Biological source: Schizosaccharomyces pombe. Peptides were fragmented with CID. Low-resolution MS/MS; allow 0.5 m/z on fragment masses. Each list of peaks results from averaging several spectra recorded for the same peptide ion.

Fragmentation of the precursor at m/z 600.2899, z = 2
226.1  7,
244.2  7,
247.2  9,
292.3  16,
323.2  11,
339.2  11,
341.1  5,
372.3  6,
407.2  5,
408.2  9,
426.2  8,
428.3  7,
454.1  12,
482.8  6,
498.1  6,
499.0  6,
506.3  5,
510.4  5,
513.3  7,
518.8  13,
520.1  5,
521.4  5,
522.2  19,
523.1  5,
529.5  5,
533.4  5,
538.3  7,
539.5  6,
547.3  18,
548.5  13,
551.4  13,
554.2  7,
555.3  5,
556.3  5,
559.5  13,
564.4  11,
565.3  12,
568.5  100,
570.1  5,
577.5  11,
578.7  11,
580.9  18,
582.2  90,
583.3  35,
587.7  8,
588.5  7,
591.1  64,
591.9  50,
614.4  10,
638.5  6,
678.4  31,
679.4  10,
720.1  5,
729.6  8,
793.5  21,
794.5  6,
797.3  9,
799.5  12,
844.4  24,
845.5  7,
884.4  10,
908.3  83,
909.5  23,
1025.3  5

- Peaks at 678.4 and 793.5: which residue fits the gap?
  Subtraction gives 115.1, which matches the residue mass of aspartate (D) (115.0).

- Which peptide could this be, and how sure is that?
  #1 YKDDTGM[+15.9949]VVR [99%]

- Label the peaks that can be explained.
  y5: 577.5
y6: 678.4
y7: 793.5
y8: 908.3
y9^2: 518.8
b2: 292.3
b3: 407.2
b4: 522.2
precursor-H2O^2: 591.1
b4 isotope: 523.1
y6 isotope: 679.4
y7 isotope: 794.5

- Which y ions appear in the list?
  y5, y6, y7, y8 and y9.

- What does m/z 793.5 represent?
  The ion at m/z 793.5 is y7, corresponding to the last 7 residues (DTGMVVR), charge 1+.

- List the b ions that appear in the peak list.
  b2, b3 and b4.

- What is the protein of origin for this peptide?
  Transcription elongation factor spt5 (spt5, O13936), residues 534 to 543.